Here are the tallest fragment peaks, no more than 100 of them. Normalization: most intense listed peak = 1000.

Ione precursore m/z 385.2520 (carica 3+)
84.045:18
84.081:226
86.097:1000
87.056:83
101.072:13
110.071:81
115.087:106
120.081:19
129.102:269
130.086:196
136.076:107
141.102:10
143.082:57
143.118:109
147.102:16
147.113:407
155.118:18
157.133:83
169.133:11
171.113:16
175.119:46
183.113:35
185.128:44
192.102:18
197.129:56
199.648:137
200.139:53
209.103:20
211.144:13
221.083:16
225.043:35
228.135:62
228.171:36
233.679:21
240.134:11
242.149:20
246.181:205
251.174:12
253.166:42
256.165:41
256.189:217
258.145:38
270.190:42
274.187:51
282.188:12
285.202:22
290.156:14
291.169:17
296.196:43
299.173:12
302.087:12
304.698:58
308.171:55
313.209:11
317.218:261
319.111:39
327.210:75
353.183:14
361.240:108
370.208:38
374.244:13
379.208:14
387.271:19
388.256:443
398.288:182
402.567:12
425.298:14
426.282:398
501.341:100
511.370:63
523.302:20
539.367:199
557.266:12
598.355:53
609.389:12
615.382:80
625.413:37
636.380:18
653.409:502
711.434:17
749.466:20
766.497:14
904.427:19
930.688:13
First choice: LRGVLNIAAVK [99%]
Modifications: none
Mass error: -0.1 ppm
Share of listed intensity explained: 78%
Bonds covered: 9 of 10
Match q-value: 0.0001
Protein's organism: Helicobacter pylori
Residues whose order the peaks leave open: L1-R2
Fragment matches:
84.081: K-NH3 immonium
86.097: L/I immonium
87.056: N immonium
115.087: internal AA-CO
129.102: y(1)-H2O
130.086: y(1)-NH3
143.082: internal AA
143.118: internal AV-CO
147.113: y(1)
157.133: internal IA-CO
171.113: internal AV
185.128: internal IA
200.139: internal LN-CO
228.135: internal LN
228.171: y(2)-H2O
242.149: internal AAV
246.181: y(2)
251.174: y(5)(2+)
253.166: b(2)-NH3
256.165: internal IAA
270.190: b(2)
299.173: internal NIA
317.218: y(3)
327.210: b(3)
370.208: internal NIAA
388.256: y(4)
398.288: a(4)
426.282: b(4)
501.341: y(5)
511.370: a(5)
539.367: b(5)
598.355: y(6)-NH3
615.382: y(6)
625.413: a(6)
636.380: b(6)-NH3
653.409: b(6)
711.434: y(7)-NH3
749.466: b(7)-NH3
766.497: b(7)

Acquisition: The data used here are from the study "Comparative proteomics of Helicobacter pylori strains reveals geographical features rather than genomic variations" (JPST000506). Enzyme: trypsin.